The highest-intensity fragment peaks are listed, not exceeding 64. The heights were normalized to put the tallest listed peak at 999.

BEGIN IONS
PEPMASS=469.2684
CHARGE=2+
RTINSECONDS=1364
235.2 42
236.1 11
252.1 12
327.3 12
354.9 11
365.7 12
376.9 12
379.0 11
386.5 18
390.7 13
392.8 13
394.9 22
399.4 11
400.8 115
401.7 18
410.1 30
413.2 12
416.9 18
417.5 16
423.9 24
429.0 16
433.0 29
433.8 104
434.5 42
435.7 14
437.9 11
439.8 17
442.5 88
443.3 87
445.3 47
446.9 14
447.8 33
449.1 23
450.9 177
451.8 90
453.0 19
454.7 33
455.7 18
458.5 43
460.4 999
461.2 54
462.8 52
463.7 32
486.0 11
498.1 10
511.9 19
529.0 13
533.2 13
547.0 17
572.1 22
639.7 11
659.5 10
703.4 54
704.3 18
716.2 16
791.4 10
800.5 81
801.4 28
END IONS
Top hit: HPMVVLGGK
Conf.: strong, 95%
Mods: none | Calculated mass: 936.5215 Da | Bonds covered: 2 of 8 | Precursor neutral mass: 936.522 Da | Residues whose order the peaks leave open: M3-K9
Peak assignments:
- y7, 703.4
- y8, 800.5
- y8++, 400.8
- b2, 235.2
- parent-H2O++, 460.4
- y7 iso1, 704.3
- y8 iso1, 801.4

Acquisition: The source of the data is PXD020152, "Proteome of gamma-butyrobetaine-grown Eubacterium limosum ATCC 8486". The sample originates from Eubacterium limosum. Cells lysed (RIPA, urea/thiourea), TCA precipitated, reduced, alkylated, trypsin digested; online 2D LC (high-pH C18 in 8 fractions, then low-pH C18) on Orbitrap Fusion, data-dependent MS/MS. Experimental condition: strain: ATCC 8486; genome: CP019962.1; material: cells; treatment: gamma-butyrobetaine as growth substrate; dose: 50 mM; medium: defined anaerobic low salt medium. The peptides result from digestion with trypsin. Mass spectrometer used: Orbitrap Fusion. Expect fragment mass errors of up to 0.5 m/z.